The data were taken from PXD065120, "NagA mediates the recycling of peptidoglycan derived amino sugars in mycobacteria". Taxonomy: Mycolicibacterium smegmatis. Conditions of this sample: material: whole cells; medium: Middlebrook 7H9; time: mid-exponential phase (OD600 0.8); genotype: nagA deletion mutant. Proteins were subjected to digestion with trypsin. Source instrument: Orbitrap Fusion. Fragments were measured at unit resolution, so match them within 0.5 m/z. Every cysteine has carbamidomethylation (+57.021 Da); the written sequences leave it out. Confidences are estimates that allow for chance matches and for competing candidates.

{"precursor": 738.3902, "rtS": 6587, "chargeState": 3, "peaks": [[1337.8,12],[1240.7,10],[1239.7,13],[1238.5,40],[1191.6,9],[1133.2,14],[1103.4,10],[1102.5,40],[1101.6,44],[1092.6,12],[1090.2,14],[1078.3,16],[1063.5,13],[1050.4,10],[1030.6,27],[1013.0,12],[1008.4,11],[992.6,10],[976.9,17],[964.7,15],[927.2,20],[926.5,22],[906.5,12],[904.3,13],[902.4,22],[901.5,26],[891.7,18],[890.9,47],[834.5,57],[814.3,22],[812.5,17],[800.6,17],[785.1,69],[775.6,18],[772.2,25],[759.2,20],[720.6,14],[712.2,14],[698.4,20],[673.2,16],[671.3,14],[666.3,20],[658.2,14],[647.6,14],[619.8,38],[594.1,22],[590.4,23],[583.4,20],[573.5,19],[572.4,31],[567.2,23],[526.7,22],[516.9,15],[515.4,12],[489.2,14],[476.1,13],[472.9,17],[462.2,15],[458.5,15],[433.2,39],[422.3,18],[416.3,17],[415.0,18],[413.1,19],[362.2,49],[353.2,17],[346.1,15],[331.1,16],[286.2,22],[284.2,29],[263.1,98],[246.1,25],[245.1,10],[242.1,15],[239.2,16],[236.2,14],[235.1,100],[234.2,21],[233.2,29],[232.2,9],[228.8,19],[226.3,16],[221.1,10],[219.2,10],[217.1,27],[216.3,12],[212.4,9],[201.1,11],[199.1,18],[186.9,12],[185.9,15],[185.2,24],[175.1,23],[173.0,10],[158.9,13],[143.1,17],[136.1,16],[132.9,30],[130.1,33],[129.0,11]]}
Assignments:
175.1: y1
416.3: y3
515.4: y4
572.4: y5
671.3: y6
800.6: y7
901.5: y8
1030.6: y9
1101.6: y10
1238.5: y11
619.8: y11^2+
1337.8: y12
785.1: y15^2+
834.5: y16^2+
890.9: y17^2+
926.5: y18^2+
263.1: b2
362.2: b3
433.2: b4
245.1: b2-H2O
235.1: a2
Top hit: DFVALVSSGVHAETEVGVLQR
ID confidence: 0.99
Theoretical neutral mass: 2212.1488 Da
Measured neutral mass: 2212.149 Da